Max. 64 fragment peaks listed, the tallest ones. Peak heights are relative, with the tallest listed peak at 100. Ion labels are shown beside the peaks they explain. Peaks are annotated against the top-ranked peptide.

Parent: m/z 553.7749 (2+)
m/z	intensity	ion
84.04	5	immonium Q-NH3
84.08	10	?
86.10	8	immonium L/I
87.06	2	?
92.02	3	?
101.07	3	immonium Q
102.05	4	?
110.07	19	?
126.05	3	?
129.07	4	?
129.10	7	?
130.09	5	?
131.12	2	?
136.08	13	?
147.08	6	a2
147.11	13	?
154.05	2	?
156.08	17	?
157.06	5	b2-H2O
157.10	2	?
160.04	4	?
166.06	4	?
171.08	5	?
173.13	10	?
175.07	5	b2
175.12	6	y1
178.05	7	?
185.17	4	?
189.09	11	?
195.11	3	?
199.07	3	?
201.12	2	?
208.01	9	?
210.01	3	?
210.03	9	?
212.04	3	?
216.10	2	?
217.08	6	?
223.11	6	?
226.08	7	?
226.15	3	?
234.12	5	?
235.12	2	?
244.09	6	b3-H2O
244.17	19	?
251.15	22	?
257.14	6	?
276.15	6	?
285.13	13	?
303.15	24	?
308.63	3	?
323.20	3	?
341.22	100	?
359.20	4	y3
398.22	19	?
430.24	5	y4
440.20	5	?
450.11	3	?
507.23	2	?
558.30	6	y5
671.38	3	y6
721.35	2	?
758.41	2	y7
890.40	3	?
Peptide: SSSSSLQASPR
Probability correct: 0.90
Molecular formula: C43H75N15O19
Matched intensity: 13%
Cleavages seen: 7 of 10
From protein: Enhancer of mRNA-decapping protein 4 (Edc4, Q3UJB9)
Residues: 672-682
Protein's organism: Mus musculus
Precursor neutral mass: 1105.535 Da
Cleavage: one end was not made by the enzyme

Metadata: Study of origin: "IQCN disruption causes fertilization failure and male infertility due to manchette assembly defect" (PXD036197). The analysed material came from Mus musculus. The study examines how loss of the IQ-motif protein IQCN causes sperm head defects and fertilization failure. Calmodulin was immunoprecipitated from testes of wild-type and Iqcn knockout mice (two per group) and co-precipitated proteins were quantified label-free by LC-MS to find calmodulin-binding proteins altered by IQCN loss. Experimental condition: strain: C57BL/6J; material: testis; time: 8 weeks of age; extract: calmodulin immunoprecipitation eluate. The peptides result from digestion with trypsin. The spectra were recorded on Q Exactive HF. The software merged each recognised isotope cluster into one peak at charge 1.